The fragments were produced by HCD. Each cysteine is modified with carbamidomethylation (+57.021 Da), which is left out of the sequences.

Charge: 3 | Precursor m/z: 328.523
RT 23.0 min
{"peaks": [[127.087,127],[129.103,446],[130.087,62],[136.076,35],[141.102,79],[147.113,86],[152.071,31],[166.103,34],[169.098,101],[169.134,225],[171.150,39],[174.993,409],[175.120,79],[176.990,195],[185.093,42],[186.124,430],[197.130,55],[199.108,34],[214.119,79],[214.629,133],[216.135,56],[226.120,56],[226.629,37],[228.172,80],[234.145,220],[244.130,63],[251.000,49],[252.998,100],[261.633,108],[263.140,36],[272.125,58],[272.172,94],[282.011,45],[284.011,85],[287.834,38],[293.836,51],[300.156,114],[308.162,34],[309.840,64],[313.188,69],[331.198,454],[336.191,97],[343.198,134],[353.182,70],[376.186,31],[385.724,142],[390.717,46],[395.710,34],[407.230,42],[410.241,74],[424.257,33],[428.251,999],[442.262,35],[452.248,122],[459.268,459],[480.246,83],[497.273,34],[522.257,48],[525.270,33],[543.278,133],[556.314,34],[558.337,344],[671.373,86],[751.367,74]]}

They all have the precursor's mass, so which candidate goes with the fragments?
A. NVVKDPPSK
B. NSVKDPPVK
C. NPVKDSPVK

The answer is A.

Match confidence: confident
What each peak is: y(1)-H2O = 129.103 | y(1)-NH3 = 130.087 | y(1) = 147.113 | y(3)^2+ = 166.103 | int. PS = 185.093 | a(2) = 186.124 | b(2) = 214.119 | y(4)^2+ = 214.629 | y(2)-H2O = 216.135 | int. VK = 228.172 | y(2) = 234.145 | int. KD = 244.130 | y(5)-H2O^2+ = 263.140 | b(3) = 313.188 | y(3) = 331.198 | y(6)^2+ = 336.191 | int. VKD = 343.198 | y(7)^2+ = 385.724 | y(4)-H2O = 410.241 | b(4)-NH3 = 424.257 | y(4) = 428.251 | y(5)-H2O = 525.270 | y(5) = 543.278 | b(5) = 556.314 | y(6) = 671.373